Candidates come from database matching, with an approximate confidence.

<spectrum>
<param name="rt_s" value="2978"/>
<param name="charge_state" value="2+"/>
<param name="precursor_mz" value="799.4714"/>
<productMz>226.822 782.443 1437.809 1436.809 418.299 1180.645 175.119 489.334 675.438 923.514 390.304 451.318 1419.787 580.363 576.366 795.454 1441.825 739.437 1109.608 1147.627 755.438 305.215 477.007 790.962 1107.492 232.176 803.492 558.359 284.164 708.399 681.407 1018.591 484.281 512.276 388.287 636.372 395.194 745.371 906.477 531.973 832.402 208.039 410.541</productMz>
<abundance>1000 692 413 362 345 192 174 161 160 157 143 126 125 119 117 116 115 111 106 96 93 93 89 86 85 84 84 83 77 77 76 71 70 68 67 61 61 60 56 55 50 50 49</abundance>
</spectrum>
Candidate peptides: {"[TMTpro]-IASVQNTQ[Deamidated]K[TMTpro]": "99%"}
Mods: a TMTpro tag on the N-terminus, deamidation on Q8 and a TMTpro tag on K9 | Mass error: -3.1 ppm | Bond coverage: 8 of 8 | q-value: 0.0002 | Order taken from the database: none
Assignments:
tag ion 305.215
a1 390.304
b1 418.299
y1 451.318
b2 489.334
b3-H2O 558.359
b3 576.366
y2 580.363
b4 675.438
y3 681.407
parent-NH3²⁺ 790.962
y4 795.454
b5 803.492
y5-NH3 906.477
y5 923.514
b7 1018.591
y7 1109.608
b8 1147.627
y8 1180.645

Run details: Peptides were produced with trypsin as the protease. The peptides were measured on Orbitrap Fusion Lumos.